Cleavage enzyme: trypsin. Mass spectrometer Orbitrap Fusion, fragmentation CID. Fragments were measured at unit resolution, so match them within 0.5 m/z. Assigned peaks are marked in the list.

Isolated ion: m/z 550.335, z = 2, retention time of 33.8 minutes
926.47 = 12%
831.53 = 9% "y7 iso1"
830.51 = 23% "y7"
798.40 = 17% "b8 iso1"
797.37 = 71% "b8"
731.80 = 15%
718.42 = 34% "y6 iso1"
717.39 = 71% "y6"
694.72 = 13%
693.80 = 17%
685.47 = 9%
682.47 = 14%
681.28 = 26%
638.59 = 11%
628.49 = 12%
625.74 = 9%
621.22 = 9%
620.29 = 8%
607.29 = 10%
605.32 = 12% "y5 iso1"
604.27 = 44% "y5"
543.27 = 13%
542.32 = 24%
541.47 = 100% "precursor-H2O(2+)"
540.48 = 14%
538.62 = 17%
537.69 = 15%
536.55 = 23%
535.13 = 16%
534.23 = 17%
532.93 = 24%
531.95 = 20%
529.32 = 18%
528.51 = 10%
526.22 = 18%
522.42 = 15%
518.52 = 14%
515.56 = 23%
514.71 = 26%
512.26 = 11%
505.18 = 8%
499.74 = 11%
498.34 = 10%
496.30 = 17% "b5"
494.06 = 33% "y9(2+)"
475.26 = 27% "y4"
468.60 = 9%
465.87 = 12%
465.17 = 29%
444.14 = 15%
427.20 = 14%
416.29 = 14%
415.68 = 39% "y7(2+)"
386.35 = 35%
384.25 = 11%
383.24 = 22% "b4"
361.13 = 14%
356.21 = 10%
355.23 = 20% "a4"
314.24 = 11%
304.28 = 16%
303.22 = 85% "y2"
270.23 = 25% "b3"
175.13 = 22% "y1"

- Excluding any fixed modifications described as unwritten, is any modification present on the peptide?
  Modifications to report: none.

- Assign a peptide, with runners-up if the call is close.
  * IGVIIEGDKR [confident, 99%]

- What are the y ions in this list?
  y1, y2, y4, y5, y6, y7 and y9.

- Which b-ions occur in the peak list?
  b3, b4, b5 and b8.